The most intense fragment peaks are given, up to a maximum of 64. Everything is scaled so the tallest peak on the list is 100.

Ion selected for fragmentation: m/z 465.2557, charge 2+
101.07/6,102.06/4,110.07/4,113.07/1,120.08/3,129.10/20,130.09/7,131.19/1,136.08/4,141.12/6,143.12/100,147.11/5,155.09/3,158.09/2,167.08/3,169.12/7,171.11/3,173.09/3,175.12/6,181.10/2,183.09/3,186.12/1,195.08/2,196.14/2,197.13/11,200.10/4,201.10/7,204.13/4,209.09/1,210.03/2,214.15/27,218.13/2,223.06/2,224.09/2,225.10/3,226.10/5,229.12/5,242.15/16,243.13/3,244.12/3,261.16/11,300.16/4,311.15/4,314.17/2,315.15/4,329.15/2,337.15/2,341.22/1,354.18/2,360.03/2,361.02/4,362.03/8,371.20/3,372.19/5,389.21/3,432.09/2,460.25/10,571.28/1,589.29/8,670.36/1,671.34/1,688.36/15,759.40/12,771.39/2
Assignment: [+57.0215]-IAVEAQNK
Assignment confidence: fairly confident
Runners-up: none close
Mods: carbamidomethylation on the N-terminus
Molecular formula: C39H68N12O14
Precursor mass error: -1.0 ppm
Intensity explained: 61%
Bonds covered: 7 of 7
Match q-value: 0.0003
Protein match: Nucleoprotein TPR (TPR, P12270)
Order not shown by the fragments: none
Peaks accounted for: 147.11 y1, 261.16 y2, 389.21 y3, 460.25 y4, 589.29 y5, 688.36 y6, 759.40 y7, 171.11 b1, 242.15 b2, 341.22 b3, 372.19 y3-17, 571.28 y5-18, 670.36 y6-18, 671.34 y6-17, 371.20 y7-18^2, 143.12 a1, 214.15 a2, 200.10 internal AQ, 229.12 internal VE, 300.16 internal AVE, 329.15 internal EAQ, 101.07 imm Q, 102.06 imm E

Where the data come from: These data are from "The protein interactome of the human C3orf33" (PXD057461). Sample organism: Homo sapiens. Conditions of this sample: strain: U2OS; material: cells; genotype: stable expression of 3xFlag-tagged C3orf33; treatment: anti-Flag affinity purification; medium: DMEM high glucose with 10% FBS; extract: anti-Flag bead eluate (3xFlag peptide competition). Digested with trypsin. Instrument of acquisition: Q Exactive.